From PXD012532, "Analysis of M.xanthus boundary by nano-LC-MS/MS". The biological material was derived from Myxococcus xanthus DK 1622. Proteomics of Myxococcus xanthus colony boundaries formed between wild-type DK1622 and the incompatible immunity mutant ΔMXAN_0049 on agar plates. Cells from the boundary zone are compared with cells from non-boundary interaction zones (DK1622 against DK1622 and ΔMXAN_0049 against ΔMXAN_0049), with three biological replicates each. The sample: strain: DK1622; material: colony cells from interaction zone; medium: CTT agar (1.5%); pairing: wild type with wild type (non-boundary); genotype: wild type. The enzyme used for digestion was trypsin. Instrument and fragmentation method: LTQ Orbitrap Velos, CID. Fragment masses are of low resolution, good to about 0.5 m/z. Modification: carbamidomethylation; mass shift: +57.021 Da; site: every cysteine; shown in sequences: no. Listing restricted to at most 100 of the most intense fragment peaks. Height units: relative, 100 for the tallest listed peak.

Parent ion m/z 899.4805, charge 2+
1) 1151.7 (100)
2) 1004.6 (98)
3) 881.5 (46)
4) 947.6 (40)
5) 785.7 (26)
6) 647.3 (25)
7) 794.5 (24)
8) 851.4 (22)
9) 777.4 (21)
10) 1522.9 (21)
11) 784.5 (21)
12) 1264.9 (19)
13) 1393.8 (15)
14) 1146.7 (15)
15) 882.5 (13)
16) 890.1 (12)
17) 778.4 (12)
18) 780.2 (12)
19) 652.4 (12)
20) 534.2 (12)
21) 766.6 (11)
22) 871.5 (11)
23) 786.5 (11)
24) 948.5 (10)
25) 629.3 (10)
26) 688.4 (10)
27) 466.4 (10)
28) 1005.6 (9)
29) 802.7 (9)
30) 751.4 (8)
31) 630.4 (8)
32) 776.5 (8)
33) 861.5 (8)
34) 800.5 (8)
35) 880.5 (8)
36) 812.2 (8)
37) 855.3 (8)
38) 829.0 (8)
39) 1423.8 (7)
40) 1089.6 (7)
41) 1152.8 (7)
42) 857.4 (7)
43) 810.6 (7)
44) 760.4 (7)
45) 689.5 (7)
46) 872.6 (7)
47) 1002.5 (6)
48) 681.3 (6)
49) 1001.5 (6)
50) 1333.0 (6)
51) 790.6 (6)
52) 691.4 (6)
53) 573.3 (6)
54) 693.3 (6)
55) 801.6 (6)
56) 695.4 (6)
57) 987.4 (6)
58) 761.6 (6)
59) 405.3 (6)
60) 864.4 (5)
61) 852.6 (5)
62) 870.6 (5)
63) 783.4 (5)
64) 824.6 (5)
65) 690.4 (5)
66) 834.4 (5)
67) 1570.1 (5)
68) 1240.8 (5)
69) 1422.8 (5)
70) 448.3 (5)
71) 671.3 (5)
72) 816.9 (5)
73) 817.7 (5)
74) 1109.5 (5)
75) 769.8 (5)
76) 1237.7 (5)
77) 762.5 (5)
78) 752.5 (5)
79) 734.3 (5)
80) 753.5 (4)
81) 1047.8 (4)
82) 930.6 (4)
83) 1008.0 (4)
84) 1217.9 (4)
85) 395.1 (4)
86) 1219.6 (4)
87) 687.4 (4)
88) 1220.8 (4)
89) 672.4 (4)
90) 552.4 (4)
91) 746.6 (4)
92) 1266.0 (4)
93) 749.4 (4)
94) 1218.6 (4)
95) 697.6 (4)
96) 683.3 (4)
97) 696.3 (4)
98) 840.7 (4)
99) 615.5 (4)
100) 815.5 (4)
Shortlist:
1. FQEEIFGPVVSVATFK	99%
Mods: none
Elemental formula: C86H128N18O24
Precursor error: +6.4 ppm
Cleavages seen: 9 of 15
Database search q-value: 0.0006
Protein: Aldehyde dehydrogenase family protein (MXAN_5040, Q1D2C8)
Taxon: Myxococcus xanthus
Neutral mass: 1796.946 Da
Specificity: one end was not made by the enzyme
Matched peaks:
b3 405.3
y4-H2O 448.3
y4 466.4
b4 534.2
b5-H2O 629.3
b5 647.3
y6 652.4
y7 751.4
y7 iso1 752.5
a6 766.6
b6-H2O 776.5
b6-NH3 777.4
b6-NH3 iso1 778.4
b6 794.5
b7-NH3 834.4
b7 851.4
b7 iso1 852.6
y9 947.6
y10 1004.6
y10 iso1 1005.6
b10 1146.7
y11 1151.7
y11 iso1 1152.8
y12 1264.9
y12 iso1 1266.0
y13 1393.8
y14 1522.9